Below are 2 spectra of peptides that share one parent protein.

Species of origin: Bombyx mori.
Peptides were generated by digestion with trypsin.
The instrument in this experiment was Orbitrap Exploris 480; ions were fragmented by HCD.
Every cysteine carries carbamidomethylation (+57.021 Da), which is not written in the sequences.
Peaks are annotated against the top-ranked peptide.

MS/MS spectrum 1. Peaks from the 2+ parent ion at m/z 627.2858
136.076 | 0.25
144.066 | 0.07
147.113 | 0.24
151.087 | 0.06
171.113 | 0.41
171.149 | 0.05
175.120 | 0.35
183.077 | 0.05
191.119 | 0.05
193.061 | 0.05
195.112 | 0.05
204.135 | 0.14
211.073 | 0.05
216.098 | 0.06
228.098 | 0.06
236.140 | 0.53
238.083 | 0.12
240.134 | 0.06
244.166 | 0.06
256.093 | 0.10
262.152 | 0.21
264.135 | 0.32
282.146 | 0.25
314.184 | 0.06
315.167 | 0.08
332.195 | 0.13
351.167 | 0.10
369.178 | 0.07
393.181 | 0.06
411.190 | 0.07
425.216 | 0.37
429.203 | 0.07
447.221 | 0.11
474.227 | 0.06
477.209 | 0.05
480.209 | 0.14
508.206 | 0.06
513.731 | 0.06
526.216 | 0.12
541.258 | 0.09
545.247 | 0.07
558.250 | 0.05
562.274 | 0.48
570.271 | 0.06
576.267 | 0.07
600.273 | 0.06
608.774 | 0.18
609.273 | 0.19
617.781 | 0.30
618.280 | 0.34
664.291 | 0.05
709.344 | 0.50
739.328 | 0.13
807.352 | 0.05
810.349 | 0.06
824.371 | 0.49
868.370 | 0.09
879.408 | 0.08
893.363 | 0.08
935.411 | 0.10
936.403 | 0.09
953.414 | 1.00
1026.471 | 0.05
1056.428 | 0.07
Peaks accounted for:
  175.120 y1
  262.152 y2
  425.216 y3
  562.274 y4
  709.344 y5
  824.371 y6
  953.414 y7
  477.209 y7(2+)
  541.258 y8(2+)
  545.247 y4-17
  807.352 y6-17
  935.411 y7-18
  618.280 precursor-18(2+)
  136.076 Y immonium
Proposed sequence: [+43.0058]-EKEDFHYSR (strong)

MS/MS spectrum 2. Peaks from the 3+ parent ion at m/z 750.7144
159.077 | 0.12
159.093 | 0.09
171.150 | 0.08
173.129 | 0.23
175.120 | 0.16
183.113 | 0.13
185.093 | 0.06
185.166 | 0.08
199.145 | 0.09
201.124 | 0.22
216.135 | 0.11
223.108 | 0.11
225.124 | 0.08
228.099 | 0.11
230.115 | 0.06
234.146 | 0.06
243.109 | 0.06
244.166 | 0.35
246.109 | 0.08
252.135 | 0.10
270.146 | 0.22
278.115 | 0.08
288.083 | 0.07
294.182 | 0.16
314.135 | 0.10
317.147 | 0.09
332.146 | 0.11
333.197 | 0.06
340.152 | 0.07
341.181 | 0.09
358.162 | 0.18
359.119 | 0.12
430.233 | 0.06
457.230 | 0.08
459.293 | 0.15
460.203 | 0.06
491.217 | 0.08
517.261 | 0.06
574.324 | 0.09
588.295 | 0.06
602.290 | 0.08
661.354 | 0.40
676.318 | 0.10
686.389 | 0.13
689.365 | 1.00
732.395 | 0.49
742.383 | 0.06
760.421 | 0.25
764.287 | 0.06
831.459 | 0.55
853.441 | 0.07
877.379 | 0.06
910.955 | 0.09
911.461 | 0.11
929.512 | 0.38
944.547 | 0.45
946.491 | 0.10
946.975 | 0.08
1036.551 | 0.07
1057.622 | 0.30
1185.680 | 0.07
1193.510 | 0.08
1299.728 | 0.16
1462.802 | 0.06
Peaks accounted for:
  244.166 y2
  459.293 y4
  574.324 y5
  661.354 y6
  760.421 y7
  831.459 y8
  944.547 y9
  1057.622 y10
  1185.680 y11
  1299.728 y12
  1462.802 y13
  853.441 y16(2+)
  910.955 y17(2+)
  201.124 b2
  430.233 b5
  1193.510 b12
  183.113 b2-18
  270.146 b3-18
  341.181 b4-18
  173.129 a2
  159.077 SA internal
  216.135 SK internal
  228.099 SSA-18 internal
  230.115 SAA internal
  243.109 NQ internal
  246.109 SSA internal
  278.115 YN internal
  288.083 N[+0.9840]GD internal
  317.147 SSAA internal
  359.119 AN[+0.9840]GD internal
  911.461 y17(2+)+i
Proposed sequence: LSSAAN[+0.9840]GDAYNQLLAVSDSKPK (very strong)

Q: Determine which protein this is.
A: Uncharacterized protein (A0A8R2M5H8).

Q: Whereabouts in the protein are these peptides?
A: EKEDFHYSR (23-31), LSSAANGDAYNQLLAVSDSKPK (327-348).

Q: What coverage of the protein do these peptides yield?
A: Of 1151 residues, they cover 31 (3%).